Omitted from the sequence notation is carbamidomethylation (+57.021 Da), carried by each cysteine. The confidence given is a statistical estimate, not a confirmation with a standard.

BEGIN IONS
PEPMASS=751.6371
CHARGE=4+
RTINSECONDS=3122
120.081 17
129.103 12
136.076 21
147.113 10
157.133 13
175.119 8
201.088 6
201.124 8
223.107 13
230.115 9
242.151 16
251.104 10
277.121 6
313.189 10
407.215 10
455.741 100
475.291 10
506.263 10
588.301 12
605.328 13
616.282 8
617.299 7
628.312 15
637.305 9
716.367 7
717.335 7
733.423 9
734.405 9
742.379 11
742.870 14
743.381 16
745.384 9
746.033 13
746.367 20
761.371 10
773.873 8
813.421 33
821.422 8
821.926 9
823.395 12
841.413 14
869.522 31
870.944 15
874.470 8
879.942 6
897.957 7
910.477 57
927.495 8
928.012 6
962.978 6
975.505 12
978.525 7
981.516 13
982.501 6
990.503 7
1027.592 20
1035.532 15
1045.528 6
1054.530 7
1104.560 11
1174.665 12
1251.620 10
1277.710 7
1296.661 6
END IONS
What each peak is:
175.119: y1
588.301: y5
716.367: y6
813.421: y7
407.215: y7(2+)
910.477: y8
455.741: y8(2+)
981.516: y9
242.151: b3
313.189: b4
628.312: b6
841.413: b15(2+)
897.957: b16(2+)
Top candidate: AAVAWEPNKPLVM[+15.9949]EEIEVAPPQANEVR
Confidence: 0.90
Not ruled out: none in contention
Backbone bonds with an ion: 11 of 26
Measured neutral mass: 3002.519 Da

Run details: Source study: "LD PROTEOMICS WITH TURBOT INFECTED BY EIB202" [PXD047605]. Source species: Scophthalmus maximus. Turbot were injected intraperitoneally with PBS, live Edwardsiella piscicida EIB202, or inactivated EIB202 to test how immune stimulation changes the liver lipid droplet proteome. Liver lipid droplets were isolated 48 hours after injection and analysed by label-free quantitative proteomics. Sample conditions: material: liver lipid droplets; time: 48 hours post-injection; treatment: PBS injection (control). The protein sample was treated with trypsin for digestion. Acquisition: HCD on Q Exactive HF.